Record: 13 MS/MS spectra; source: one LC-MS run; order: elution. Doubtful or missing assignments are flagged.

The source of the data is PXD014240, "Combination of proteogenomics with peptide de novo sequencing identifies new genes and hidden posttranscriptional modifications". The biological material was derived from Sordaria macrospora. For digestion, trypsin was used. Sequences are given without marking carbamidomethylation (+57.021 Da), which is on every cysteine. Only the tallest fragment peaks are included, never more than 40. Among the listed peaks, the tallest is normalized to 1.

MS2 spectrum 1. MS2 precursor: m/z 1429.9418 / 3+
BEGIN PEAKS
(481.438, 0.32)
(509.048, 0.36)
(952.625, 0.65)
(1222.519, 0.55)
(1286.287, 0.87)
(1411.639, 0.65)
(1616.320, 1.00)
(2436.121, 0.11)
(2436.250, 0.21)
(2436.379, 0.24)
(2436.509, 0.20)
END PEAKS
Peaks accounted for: no ion series assigned
Plausible peptides: no confident match

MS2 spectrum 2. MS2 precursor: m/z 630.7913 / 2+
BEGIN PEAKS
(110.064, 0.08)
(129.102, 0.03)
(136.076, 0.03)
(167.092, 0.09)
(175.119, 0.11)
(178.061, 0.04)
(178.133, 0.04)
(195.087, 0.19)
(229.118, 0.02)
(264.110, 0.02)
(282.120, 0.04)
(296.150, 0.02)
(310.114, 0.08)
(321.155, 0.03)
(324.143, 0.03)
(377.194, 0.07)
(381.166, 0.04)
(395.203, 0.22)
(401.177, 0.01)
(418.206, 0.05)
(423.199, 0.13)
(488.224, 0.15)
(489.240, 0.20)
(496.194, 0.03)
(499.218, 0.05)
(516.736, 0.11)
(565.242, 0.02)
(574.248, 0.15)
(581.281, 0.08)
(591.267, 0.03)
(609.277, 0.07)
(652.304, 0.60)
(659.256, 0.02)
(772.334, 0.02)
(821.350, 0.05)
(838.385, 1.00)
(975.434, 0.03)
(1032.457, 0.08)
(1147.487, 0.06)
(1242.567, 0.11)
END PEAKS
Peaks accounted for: no ion series assigned
Plausible peptides: no peptide assigned

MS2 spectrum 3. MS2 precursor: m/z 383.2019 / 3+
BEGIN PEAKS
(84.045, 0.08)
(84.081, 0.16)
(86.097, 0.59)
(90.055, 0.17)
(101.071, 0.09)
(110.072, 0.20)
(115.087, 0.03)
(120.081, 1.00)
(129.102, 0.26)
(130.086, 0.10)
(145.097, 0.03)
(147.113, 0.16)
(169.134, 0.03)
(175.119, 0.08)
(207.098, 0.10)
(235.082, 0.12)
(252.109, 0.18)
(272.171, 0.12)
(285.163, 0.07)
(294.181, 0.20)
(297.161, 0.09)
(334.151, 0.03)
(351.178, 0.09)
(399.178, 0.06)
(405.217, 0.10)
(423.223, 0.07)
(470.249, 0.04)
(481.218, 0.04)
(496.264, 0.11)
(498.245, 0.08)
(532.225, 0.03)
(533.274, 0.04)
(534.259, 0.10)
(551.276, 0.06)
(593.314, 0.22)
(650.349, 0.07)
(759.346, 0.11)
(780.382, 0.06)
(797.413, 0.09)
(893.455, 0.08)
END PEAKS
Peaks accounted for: no ion series assigned
Plausible peptides: none found

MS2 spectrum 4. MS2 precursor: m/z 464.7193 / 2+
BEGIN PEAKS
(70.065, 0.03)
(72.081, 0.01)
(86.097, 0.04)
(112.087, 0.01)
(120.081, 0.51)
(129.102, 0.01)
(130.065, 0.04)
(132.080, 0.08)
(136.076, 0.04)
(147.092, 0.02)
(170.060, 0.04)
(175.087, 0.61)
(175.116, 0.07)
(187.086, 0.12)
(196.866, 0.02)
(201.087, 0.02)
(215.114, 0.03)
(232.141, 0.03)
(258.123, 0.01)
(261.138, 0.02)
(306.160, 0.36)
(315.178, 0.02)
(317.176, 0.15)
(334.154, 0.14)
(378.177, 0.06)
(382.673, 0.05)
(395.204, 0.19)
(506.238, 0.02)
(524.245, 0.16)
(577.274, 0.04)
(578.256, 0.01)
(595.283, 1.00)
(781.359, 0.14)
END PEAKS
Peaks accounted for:
- 120.081: imm. F
- 524.245: y_4
- 175.116: y_1
- 136.076: imm. Y
- 506.238: y_4-H2O
- 258.123: b_2
- 112.087: imm. R-NH3
Plausible peptides:
#1 WAFGYER, about even, 40%

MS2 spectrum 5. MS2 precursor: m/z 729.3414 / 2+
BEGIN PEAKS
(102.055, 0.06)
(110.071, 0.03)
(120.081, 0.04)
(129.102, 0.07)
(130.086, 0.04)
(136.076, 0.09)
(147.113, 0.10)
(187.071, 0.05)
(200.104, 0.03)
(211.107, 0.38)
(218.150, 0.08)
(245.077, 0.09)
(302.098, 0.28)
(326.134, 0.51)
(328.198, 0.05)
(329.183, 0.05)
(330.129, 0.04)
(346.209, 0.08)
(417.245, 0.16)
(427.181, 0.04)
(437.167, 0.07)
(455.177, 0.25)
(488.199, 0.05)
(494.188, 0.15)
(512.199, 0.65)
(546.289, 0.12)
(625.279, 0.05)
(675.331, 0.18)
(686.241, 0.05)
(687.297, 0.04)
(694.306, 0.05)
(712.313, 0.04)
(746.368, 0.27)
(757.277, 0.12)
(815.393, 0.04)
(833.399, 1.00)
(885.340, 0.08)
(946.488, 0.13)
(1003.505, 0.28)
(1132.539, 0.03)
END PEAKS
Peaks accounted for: no ion series assigned
Plausible peptides: no reliable match

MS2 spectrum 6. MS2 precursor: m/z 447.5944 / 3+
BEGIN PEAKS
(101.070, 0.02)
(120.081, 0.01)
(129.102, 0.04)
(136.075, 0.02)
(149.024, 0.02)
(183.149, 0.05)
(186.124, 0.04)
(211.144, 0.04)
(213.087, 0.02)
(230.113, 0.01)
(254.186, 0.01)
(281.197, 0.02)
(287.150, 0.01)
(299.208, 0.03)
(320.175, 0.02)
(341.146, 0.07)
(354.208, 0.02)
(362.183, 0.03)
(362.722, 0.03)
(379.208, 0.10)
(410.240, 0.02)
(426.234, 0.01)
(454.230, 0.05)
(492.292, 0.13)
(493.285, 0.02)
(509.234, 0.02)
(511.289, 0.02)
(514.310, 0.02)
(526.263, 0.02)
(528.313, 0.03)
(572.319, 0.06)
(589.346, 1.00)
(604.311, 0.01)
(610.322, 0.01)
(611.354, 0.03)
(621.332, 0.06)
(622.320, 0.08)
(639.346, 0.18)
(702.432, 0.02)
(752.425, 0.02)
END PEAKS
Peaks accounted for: no ion series assigned
Plausible peptides: unassigned

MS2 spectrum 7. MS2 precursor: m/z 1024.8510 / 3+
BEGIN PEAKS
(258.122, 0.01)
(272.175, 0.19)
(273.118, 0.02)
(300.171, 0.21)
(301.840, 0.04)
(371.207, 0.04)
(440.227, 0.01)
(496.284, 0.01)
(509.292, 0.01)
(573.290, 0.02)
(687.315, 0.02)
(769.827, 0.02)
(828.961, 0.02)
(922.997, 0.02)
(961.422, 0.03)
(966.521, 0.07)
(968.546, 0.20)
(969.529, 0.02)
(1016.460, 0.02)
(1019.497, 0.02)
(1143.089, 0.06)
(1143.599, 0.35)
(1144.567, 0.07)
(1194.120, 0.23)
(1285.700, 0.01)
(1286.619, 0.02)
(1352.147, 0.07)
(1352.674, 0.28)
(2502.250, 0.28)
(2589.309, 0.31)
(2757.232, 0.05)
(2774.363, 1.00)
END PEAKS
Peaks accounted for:
- 300.171: b_2
- 968.546: y_9
- 272.175: a_2
- 1143.089: y_21^2
- 371.207: b_3
- 687.315: b_6
- 496.284: y_4-NH3
Plausible peptides:
#1 LWANSDTPQESSTFRPSSLPLGTSPLQR, about even, 60%

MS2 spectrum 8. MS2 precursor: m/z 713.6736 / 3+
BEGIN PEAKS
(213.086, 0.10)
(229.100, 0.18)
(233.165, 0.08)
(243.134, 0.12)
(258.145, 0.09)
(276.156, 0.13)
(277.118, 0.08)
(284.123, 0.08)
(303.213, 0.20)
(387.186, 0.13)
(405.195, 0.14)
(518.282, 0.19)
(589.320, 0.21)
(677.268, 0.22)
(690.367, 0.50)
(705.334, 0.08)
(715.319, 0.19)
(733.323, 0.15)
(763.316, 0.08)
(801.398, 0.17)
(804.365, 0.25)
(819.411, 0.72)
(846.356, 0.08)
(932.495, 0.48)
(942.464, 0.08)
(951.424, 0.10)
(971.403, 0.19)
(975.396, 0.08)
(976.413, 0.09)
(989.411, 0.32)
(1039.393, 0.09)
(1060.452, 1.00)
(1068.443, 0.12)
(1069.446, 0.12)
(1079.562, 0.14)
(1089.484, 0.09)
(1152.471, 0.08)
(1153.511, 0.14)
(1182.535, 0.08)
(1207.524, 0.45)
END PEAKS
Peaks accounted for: no ion series assigned
Plausible peptides: none found

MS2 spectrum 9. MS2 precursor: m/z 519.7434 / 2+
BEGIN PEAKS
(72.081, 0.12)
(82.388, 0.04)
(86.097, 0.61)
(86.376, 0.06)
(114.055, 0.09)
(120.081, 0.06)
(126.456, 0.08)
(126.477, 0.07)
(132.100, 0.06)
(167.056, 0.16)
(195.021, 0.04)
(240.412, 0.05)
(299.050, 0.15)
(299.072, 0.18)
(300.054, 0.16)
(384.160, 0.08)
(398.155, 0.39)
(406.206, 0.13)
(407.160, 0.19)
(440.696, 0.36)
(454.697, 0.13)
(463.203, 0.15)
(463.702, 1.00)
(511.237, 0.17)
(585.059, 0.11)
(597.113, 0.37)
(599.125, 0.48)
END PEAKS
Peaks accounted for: no ion series assigned
Plausible peptides: none found

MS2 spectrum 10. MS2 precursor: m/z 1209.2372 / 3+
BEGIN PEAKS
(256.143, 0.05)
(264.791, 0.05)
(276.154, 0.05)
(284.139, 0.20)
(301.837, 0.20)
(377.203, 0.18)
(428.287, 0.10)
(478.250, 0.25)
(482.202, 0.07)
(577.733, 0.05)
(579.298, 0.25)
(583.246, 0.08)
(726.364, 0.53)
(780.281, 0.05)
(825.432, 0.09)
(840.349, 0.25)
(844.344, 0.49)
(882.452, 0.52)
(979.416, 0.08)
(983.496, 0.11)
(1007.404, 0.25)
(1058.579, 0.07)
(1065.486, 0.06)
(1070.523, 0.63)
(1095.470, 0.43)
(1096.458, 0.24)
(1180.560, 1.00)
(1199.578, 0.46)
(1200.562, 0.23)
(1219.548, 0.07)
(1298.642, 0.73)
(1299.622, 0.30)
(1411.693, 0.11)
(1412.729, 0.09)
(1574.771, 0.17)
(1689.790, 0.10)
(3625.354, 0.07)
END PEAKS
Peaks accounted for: no ion series assigned
Plausible peptides: no peptide assigned

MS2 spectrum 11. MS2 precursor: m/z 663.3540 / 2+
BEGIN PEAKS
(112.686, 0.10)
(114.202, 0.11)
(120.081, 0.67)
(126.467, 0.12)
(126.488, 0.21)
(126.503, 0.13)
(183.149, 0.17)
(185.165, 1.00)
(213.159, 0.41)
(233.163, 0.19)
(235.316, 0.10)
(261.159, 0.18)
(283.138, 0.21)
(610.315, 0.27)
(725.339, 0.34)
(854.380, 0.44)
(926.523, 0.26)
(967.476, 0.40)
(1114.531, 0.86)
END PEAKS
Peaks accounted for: no ion series assigned
Plausible peptides: not identified

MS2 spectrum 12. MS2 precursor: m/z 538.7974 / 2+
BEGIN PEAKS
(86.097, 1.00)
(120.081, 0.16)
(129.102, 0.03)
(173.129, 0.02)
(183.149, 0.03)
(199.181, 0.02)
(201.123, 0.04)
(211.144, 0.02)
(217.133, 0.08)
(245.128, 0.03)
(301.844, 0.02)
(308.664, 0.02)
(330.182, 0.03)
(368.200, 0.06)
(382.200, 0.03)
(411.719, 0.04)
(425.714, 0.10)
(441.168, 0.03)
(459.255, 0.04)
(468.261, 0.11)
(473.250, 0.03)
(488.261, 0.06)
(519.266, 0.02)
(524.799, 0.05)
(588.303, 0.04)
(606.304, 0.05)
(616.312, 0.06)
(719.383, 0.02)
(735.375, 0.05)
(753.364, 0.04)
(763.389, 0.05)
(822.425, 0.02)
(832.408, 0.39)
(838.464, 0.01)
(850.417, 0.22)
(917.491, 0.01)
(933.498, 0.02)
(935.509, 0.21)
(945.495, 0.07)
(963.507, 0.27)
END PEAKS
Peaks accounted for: no ion series assigned
Plausible peptides: no confident match

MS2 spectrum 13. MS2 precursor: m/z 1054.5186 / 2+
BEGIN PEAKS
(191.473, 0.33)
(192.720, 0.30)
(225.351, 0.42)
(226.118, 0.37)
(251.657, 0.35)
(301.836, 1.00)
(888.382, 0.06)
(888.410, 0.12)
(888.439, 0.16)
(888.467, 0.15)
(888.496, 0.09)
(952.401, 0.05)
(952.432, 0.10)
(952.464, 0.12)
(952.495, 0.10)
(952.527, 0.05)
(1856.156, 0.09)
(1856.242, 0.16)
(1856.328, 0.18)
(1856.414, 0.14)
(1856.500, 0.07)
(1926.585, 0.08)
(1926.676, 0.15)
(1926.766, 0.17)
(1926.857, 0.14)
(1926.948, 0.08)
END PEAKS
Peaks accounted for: no ion series assigned
Plausible peptides: not identified